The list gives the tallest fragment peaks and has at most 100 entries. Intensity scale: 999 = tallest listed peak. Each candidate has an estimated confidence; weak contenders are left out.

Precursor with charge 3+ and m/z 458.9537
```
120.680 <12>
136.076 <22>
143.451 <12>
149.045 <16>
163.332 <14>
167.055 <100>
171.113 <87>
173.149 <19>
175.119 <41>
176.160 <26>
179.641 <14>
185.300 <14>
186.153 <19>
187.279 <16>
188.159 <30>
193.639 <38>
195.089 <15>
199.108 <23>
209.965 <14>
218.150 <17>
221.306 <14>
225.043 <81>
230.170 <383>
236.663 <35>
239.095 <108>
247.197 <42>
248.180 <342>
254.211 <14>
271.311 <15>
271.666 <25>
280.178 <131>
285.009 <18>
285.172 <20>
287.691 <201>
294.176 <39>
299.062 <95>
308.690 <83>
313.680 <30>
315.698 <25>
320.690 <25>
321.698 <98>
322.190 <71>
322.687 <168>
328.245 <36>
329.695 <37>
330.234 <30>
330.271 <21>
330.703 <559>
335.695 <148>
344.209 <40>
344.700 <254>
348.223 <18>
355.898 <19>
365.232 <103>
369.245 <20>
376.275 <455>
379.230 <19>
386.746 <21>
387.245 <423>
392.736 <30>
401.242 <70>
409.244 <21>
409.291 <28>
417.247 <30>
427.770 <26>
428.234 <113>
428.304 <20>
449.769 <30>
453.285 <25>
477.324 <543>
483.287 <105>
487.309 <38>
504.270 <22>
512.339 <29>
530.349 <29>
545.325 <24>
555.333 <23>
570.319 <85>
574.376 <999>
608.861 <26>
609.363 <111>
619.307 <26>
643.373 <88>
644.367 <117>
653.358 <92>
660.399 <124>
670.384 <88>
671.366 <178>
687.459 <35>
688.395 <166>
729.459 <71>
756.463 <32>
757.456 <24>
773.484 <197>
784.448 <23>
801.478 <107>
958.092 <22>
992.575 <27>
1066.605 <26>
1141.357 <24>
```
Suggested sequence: [+229.1629]-RNSTIPTK[+229.1629] (near certain)
Mods: a TMT 6/10/11-plex tag on the N-terminus and a TMT 6/10/11-plex tag on K8
Formula: C54[13C]8H109N15[15N]2O17
Calculated mass: 1373.8396 Da
Error: -0.3 ppm
Matched intensity: 50%
Bonds covered: 6 of 7
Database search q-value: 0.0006
Order not fixed by the main ion series: N2-S3
Interpreted peaks:
376.275 → y1
477.324 → y2
574.376 → y3
287.691 → y3²⁺
687.459 → y4
193.639 → b1²⁺
294.176 → b3²⁺
688.395 → b4
344.700 → b4²⁺
801.478 → b5
401.242 → b5²⁺
449.769 → b6²⁺
483.287 → b2-NH3
570.319 → b3-NH3
285.172 → b3-H2O²⁺
670.384 → b4-H2O
671.366 → b4-NH3
335.695 → b4-H2O²⁺
784.448 → b5-NH3
660.399 → a4
773.484 → a5
171.113 → internal PT-CO
199.108 → internal PT
230.170 → tag ion

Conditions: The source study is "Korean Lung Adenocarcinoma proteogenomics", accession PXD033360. Sample: Homo sapiens. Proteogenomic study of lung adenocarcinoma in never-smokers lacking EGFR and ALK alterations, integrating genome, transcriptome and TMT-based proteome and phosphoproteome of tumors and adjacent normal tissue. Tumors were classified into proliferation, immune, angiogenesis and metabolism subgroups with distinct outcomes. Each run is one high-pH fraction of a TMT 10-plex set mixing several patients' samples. Cleavage enzyme: trypsin. Fragmentation by HCD; spectra measured on Q Exactive.